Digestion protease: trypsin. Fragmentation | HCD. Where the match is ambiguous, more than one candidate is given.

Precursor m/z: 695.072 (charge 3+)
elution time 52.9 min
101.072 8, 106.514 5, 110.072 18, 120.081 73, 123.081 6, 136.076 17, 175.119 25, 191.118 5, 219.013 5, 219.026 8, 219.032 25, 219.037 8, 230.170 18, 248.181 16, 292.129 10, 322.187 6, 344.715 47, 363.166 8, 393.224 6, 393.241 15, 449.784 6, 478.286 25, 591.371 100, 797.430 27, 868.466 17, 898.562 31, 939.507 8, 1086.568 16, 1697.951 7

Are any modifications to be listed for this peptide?
Yes, modified as follows: a TMT 6/10/11-plex tag on the N-terminus.

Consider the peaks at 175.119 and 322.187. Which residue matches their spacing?
Observed 147.068, residue mass 147.068, matched to phenylalanine (F).

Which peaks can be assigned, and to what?
175.12: y1 +R; 322.19: y2 +F; 393.22: y3 +A; 797.43: y6 +YQL; 868.47: y7 +A; 939.51: y8 +A; 1086.57: y9 +F; 478.29: b2 +(+229.16)-FT; 591.37: b3 +L; 898.56: b6 +PPL; 292.13: internal YQ; 363.17: internal AYQ; 101.07: immonium Q; 120.08: immonium F; 136.08: immonium Y; 230.17: cleaved tag

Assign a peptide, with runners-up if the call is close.
(+229.16)-FTLPPLVFAAYQLAFR, probability 99%

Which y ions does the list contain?
y1, y2, y3, y6, y7, y8 and y9.

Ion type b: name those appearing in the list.
b2, b3 and b6.